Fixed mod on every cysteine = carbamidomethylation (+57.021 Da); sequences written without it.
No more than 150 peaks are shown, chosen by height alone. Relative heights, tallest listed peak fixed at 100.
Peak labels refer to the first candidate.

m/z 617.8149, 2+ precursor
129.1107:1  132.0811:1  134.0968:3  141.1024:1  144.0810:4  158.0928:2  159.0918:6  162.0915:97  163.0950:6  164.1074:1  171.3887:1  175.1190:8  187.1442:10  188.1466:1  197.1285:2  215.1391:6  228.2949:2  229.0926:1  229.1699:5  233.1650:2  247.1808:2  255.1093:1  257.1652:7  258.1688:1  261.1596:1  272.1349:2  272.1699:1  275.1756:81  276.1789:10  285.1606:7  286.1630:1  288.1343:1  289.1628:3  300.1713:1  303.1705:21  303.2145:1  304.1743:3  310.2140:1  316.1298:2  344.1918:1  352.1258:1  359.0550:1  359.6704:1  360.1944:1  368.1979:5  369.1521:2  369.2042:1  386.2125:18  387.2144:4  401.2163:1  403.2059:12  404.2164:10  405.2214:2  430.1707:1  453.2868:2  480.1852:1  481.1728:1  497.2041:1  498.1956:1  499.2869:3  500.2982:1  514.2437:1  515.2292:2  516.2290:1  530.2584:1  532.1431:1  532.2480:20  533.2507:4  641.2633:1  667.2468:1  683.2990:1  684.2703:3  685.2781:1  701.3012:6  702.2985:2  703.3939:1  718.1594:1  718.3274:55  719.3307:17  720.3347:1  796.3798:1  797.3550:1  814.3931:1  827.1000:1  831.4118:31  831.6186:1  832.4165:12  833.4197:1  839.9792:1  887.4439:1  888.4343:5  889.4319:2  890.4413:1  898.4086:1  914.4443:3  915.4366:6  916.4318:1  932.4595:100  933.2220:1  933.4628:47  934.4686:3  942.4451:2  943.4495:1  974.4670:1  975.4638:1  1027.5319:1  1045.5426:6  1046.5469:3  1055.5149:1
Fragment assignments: y1-NH3 at 158.0928 | imm W at 159.0918 | a1 at 162.0915 | a1 M+1 at 163.0950 | y1 at 175.1190 | int IT-CO at 187.1442 | int IT-CO M+1 at 188.1466 | int IT-H2O at 197.1285 | int IT at 215.1391 | int NN at 229.0926 | y2-NH3 at 272.1349 | a2 at 275.1756 | a2 M+1 at 276.1789 | b2-H2O at 285.1606 | b2-H2O M+1 at 286.1630 | int WE-CO at 288.1343 | y2 at 289.1628 | int LW at 300.1713 | b2 at 303.1705 | b2 M+1 at 304.1743 | int WE at 316.1298 | y5 2+ at 359.6704 | int TLW at 401.2163 | y3 at 403.2059 | b3 at 404.2164 | b3 M+1 at 405.2214 | int WEN at 430.1707 | b4-H2O at 499.2869 | int TLWE at 530.2584 | y4 at 532.2480 | y4 M+1 at 533.2507 | y5-NH3 at 701.3012 | y5-NH3 M+1 at 702.2985 | y5 at 718.3274 | y5 M+1 at 719.3307 | y5 M+2 at 720.3347 | y6 at 831.4118 | y6 M+1 at 832.4165 | y6 M+2 at 833.4197 | y7-H2O at 914.4443 | y7-NH3 at 915.4366 | y7-NH3 M+1 at 916.4318 | y7 at 932.4595 | y7 M+1 at 933.4628 | y7 M+2 at 934.4686 | y8-H2O at 1027.5319 | y8 at 1045.5426 | y8 M+1 at 1046.5469
Peptide call: [+42.0106]-FITLWENNR, 85%
PTMs: acetylation on the N-terminus
Formula: C57H83N15O16
Calculated mass: 1233.6142 Da
Matched intensity: 86%
Bonds covered: 8 of 8
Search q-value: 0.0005
Neutral mass: 1233.615 Da
Order taken from the database: none

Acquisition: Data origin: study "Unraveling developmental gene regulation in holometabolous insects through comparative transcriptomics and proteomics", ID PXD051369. The material is from Bombyx mori. Recorded for this sample: material: whole animal; time: egg, freshly laid (white); stage: egg. enzyme=trypsin. Acquisition: HCD on Orbitrap Exploris 480.